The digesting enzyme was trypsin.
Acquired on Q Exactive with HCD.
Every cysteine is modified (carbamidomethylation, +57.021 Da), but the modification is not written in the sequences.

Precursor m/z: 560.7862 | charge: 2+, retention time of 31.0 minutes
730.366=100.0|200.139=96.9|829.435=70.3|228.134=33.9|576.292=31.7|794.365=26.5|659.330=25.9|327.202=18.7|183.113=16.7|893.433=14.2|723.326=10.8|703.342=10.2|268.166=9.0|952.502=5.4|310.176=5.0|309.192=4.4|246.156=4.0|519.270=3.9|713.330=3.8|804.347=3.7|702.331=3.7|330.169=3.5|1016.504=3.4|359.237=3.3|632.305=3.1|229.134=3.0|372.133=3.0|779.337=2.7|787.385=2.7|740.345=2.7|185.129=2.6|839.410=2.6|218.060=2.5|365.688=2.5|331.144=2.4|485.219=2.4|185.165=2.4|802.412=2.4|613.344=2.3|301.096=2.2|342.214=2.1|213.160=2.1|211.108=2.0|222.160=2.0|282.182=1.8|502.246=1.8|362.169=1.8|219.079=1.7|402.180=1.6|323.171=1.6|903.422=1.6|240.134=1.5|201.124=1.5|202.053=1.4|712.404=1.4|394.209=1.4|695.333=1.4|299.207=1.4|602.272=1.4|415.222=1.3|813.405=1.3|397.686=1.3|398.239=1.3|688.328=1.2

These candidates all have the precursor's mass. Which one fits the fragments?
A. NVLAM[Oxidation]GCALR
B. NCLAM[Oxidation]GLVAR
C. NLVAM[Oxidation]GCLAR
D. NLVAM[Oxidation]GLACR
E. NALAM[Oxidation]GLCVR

Answer: C
Match counts for b and y ions: 9 for A, 1 for B, 12 for C, 10 for D and 0 for E.

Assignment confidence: 0.99
Explained peaks:
mz,ion
730.366,y7-CH4SO
200.139,a2
829.435,y8-CH4SO
228.134,b2
576.292,y5
794.365,y7
659.330,y6-CH4SO
327.202,b3
893.433,y8
723.326,y6
310.176,b3-NH3
309.192,b3-H2O
246.156,y2
519.270,y4
330.169,y6-CH4SO++
359.237,y3
185.129,int. LA
218.060,int. GC
365.688,y7-CH4SO++
331.144,int. GCL
185.165,int. LV-CO
342.214,y3-NH3
213.160,int. LV
211.108,b2-NH3
502.246,y4-NH3
362.169,y6++
219.079,int. AM[Oxidation]
402.180,int. GCLA
299.207,a3
397.686,y7++
398.239,b4